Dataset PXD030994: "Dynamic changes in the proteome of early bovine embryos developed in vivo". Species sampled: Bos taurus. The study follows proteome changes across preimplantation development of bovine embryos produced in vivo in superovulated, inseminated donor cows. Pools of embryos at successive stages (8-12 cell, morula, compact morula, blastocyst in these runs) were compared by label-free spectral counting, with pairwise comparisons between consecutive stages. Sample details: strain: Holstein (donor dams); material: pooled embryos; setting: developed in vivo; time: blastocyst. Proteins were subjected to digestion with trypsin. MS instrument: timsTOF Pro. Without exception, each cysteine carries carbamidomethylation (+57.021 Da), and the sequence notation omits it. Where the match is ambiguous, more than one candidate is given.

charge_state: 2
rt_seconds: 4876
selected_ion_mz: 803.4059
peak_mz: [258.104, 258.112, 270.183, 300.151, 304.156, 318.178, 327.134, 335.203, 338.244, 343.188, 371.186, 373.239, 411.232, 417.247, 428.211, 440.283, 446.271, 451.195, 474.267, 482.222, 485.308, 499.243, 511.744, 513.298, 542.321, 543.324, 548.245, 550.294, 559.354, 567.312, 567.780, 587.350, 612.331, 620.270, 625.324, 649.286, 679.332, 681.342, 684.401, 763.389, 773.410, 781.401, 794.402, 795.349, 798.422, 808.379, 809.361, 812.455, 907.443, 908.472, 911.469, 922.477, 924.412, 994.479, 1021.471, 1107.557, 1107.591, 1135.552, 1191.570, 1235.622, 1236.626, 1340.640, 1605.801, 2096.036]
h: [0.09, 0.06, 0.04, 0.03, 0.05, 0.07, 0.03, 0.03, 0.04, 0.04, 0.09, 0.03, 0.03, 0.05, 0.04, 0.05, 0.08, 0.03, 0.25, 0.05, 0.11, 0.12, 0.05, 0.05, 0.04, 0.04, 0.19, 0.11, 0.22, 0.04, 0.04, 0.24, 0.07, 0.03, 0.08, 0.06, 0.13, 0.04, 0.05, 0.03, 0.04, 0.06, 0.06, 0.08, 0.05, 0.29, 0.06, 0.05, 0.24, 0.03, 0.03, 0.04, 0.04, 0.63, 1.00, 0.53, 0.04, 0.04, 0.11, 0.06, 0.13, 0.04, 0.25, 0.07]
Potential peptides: {"ADALQLSVEEFVER": "confident, 99%"}
Calculated mass: 1604.8046 Da | Precursor error: -4.6 ppm | Share of listed intensity explained: 43% | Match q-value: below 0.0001 | Neutral mass: 1604.797 Da | Residues the ladder does not order: A1-A3, F11-V12, E13-R14
Peak labels: 304.156 y2 | 550.294 y4 | 679.332 y5 | 808.379 y6 | 907.443 y7 | 994.479 y8 | 1107.557 y9 | 1235.622 y10 | 258.112 b3 | 371.186 b4 | 499.243 b5 | 612.331 b6 | 798.422 b8 | 482.222 b5-NH3 | 681.342 b7-H2O | 781.401 b8-NH3 | 794.402 precursor-H2O 2+ | 1605.801 precursor | 300.151 DAL internal | 428.211 DALQ internal